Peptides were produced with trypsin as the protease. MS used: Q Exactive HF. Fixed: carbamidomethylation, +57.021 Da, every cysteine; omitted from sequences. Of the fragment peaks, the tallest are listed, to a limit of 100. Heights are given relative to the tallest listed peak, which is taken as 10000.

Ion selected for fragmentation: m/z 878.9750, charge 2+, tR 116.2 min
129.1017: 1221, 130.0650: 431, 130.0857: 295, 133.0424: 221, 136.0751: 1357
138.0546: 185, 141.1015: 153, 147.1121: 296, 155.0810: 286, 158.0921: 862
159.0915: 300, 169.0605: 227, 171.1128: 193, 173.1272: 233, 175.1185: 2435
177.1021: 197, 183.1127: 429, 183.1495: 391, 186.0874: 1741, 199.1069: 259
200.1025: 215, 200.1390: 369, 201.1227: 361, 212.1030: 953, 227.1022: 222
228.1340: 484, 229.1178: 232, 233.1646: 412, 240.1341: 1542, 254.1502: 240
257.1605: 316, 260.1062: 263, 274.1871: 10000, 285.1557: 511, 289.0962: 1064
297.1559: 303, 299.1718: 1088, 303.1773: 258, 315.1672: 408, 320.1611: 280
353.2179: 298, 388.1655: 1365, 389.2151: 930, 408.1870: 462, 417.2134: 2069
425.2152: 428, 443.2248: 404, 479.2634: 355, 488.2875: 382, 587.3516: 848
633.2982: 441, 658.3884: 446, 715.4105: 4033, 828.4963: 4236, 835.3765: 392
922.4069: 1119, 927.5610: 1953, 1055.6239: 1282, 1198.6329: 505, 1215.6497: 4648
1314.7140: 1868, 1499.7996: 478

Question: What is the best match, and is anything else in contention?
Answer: GSIGQVCQVIGAVVDVR
Probability correct: 0.99

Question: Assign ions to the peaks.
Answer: 274.1871 = y2, 1215.6497 = y11, 828.4963 = y8, 715.4105 = y7, 175.1185 = y1, 927.5610 = y9, 1314.7140 = y12, 186.0874 = int GQ, 240.1341 = b3-H2O, 388.1655 = int QVC, 1055.6239 = y10, 299.1718 = int IGQ, 289.0962 = int CQ, 389.2151 = y3, 158.0921 = y1-NH3, 587.3516 = y5, 285.1557 = int GQV, 1198.6329 = y11-NH3, 228.1340 = int QV, 1499.7996 = y14, 658.3884 = y6, 183.1127 = int SI-H2O, 425.2152 = b5-H2O, 315.1672 = b4, 443.2248 = b5, 488.2875 = y4, 200.1390 = int QV-CO, 201.1227 = int SI, 257.1605 = y2-NH3, 297.1559 = b4-H2O, 260.1062 = int VC, 173.1272 = int SI-CO, 133.0424 = imm. C(cam), 171.1128 = int IG